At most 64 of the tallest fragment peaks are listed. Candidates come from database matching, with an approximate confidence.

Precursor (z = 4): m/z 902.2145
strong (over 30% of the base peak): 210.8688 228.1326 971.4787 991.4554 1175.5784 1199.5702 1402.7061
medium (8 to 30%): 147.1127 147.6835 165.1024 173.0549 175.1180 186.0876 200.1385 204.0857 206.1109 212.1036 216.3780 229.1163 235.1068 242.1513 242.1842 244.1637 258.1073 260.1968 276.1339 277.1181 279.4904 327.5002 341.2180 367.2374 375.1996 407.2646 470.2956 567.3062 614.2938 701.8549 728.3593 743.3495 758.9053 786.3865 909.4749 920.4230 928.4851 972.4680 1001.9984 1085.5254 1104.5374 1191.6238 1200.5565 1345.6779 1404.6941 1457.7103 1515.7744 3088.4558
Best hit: KLDLNSDGQLDFQEFLNLIGGLALAC(cam)HESFLK (0.90)
Mods: carbamidomethylation on C26; Monoisotopic mass: 3604.8236 Da; Precursor mass error: +1.5 ppm; Matched intensity: 65%; Bond coverage: 16 of 31; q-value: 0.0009; Precursor neutral mass: 3604.829 Da; Stretches of unproven order: K1-L2, D3-L4, N5-D7, G8-Q9, L10-D11, F12-F15, L16-L18, G21-L22, C26-S29
Peak annotations: 147.1127 y1 | 260.1968 y2 | 407.2646 y3 | 920.4230 y7 | 991.4554 y8 | 1104.5374 y9 | 1175.5784 y10 | 1345.6779 y12 | 1402.7061 y13 | 701.8549 y13 2+ | 1515.7744 y14 | 928.4851 y17 2+ | 242.1842 b2 | 470.2956 b4 | 786.3865 b7 | 971.4787 b9 | 1199.5702 b11 | 567.3062 b5-NH3 | 1457.7103 b13-NH3 | 173.0549 internal-DG | 186.0876 internal-GQ | 200.1385 internal-LN-CO | 228.1326 internal-LN | 229.1163 internal-LD | 235.1068 internal-SF | 258.1073 internal-QE | 276.1339 internal-FQ | 277.1181 internal-EF | 341.2180 internal-LNL | 375.1996 internal-FLN

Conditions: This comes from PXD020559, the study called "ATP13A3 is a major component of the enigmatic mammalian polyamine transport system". Sample: Cricetulus griseus. Experimental condition: strain: CHO cells; material: cells; extract: membrane fraction. Digestion enzyme: trypsin. Run on Q Exactive HF. Fragment m/z values are singly charged equivalents where a charge could be assigned, and as recorded otherwise.